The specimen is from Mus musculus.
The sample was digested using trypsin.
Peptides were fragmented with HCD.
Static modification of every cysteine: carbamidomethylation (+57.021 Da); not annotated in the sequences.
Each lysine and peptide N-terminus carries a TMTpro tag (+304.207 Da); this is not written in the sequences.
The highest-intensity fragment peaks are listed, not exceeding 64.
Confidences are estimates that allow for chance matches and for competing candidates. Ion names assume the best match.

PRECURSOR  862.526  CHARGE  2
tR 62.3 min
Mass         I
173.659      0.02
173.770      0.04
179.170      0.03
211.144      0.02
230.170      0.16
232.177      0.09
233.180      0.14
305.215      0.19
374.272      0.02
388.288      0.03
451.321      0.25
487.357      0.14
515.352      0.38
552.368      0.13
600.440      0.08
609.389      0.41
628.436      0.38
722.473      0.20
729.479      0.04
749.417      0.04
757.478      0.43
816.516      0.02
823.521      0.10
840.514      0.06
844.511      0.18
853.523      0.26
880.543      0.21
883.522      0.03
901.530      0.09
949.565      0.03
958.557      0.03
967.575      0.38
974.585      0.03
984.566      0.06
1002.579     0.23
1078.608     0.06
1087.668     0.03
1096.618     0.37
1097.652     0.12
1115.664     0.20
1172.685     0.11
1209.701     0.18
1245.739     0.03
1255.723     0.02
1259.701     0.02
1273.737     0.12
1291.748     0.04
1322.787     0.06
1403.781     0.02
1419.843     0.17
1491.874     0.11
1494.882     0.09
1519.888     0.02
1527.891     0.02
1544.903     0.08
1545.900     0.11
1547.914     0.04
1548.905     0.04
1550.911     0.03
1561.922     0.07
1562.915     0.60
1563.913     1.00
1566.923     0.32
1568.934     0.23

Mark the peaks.
305.215: intact tag | 374.272: a1+ | 451.321: y1+ | 487.357: a2+ | 515.352: b2+ | 552.368: y2+ | 600.440: a3+ | 609.389: y3+ | 628.436: b3+ | 722.473: y4+ | 729.479: a4+ | 757.478: b4+ | 816.516: a5+ | 823.521: y5+ | 844.511: b5+ | 853.523: p-H2O++ | 880.543: y6+ | 883.522: b6-H2O+ | 901.530: b6+ | 949.565: y7-H2O+ | 967.575: y7+ | 974.585: a7+ | 984.566: b7-H2O+ | 1002.579: b7+ | 1078.608: y8-H2O+ | 1087.668: a8+ | 1096.618: y8+ | 1097.652: b8-H2O+ | 1115.664: b8+ | 1172.685: b9+ | 1209.701: y9+ | 1245.739: a10+ | 1255.723: b10-H2O+ | 1273.737: b10+ | 1322.787: y10+

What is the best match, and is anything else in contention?
PLLESGTLGTK - secure

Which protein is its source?
Ubiquitin-like modifier-activating enzyme 1 Y (Uba1y, P31254), residues 593 to 603 (not unique: other genes encoding it, 1).